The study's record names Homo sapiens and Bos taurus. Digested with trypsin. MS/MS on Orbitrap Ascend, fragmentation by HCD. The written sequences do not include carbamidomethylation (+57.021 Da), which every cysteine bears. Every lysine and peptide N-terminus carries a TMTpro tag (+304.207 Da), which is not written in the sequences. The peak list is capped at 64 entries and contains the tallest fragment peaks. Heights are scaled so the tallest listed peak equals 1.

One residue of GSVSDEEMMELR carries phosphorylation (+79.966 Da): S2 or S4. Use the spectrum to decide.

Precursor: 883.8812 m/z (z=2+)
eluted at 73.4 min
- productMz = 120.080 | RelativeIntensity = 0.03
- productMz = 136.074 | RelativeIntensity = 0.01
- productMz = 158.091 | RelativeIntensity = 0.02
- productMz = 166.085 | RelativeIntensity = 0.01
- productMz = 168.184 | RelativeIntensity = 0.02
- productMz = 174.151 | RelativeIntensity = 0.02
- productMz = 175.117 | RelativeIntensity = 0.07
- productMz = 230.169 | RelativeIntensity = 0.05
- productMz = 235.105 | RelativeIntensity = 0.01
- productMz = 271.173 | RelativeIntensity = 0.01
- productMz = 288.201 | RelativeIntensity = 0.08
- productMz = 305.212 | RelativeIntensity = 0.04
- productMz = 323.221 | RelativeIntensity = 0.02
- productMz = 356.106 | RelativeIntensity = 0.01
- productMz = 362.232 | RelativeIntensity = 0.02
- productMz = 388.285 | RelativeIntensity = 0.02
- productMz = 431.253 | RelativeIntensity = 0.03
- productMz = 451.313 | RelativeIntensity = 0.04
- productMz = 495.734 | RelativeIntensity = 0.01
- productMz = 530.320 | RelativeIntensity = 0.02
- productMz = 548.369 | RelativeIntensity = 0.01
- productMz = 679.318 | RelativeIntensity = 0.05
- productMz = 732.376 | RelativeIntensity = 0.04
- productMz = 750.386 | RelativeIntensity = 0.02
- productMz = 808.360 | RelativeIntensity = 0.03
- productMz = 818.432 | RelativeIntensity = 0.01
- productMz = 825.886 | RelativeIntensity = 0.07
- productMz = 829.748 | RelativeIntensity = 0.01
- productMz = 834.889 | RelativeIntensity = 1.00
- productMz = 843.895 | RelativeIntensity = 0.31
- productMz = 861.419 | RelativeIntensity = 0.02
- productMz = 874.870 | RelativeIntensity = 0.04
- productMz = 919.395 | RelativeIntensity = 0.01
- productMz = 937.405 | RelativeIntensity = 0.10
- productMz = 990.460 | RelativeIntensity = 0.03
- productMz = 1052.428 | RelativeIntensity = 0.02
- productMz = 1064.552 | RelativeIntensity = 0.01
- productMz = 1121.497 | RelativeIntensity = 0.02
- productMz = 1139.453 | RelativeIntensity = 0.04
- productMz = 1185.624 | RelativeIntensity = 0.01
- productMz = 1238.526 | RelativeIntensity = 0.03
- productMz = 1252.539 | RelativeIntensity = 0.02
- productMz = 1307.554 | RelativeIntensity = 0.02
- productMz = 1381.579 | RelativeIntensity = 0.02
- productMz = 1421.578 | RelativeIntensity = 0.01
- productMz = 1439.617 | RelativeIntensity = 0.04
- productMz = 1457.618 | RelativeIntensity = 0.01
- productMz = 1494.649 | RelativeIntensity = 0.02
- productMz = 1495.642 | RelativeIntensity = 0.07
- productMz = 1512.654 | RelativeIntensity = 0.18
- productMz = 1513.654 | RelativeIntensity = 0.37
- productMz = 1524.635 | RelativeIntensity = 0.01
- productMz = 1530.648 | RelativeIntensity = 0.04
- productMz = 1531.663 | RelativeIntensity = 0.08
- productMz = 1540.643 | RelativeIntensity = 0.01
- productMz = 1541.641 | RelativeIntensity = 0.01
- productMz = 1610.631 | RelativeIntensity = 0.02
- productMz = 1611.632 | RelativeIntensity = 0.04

Modification at S2 explains y9 at 1139.453 and y10 at 1238.526; modification at S4 does not. The site is S2: GS[Phospho]VSDEEMMELR.

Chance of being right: 99%
Peak labels: 175.117 = y1; 288.201 = y2; 679.318 = y5; 808.360 = y6; 937.405 = y7; 1052.428 = y8; 1139.453 = y9; 1238.526 = y10; 362.232 = b1; 158.091 = y1-NH3; 271.173 = y2-NH3; 919.395 = y7-H2O; 1307.554 = y11-H3PO4; 431.253 = b2-H3PO4; 530.320 = b3-H3PO4; 732.376 = b5-H3PO4; 861.419 = b6-H3PO4; 990.460 = b7-H3PO4; 1121.497 = b8-H3PO4; 1252.539 = b9-H3PO4; 1381.579 = b10-H3PO4; 1494.649 = b11-H3PO4; 834.889 = p-H3PO4(2+); 874.870 = p-H2O(2+); 305.212 = tag ion